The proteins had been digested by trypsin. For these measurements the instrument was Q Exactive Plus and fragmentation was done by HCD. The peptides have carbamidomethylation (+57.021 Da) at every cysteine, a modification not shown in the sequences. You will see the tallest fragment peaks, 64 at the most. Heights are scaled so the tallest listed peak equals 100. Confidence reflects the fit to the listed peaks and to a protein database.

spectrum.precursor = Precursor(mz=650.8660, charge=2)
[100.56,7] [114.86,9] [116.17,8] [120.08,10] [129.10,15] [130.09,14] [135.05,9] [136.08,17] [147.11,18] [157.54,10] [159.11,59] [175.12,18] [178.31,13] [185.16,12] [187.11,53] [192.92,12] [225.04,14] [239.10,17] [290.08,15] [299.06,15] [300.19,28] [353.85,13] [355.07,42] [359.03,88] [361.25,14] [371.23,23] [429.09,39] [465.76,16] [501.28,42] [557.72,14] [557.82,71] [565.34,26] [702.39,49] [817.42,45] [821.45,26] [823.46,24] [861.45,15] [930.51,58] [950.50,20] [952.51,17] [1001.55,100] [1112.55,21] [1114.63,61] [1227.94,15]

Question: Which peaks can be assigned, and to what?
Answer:
* 147.11 = y1+ +K
* 361.25 = y3+ +TI
* 565.34 = y5+ +GF
* 702.39 = y6+ +H
* 817.42 = y7+ +D
* 930.51 = y8+ +L
* 465.76 = y8++
* 1001.55 = y9+ +A
* 501.28 = y9++
* 1114.63 = y10+ +I
* 557.82 = y10++
* 187.11 = b2+ +SV
* 300.19 = b3+ +I
* 371.23 = b4+ +A
* 129.10 = y1-H2O+
* 130.09 = y1-NH3+
* 159.11 = a2+
* 120.08 = imm. F

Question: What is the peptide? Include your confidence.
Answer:
* SVIALDHGFTIK	0.99

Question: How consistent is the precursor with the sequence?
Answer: Calculated m/z: 650.8666; error: -1.0 ppm.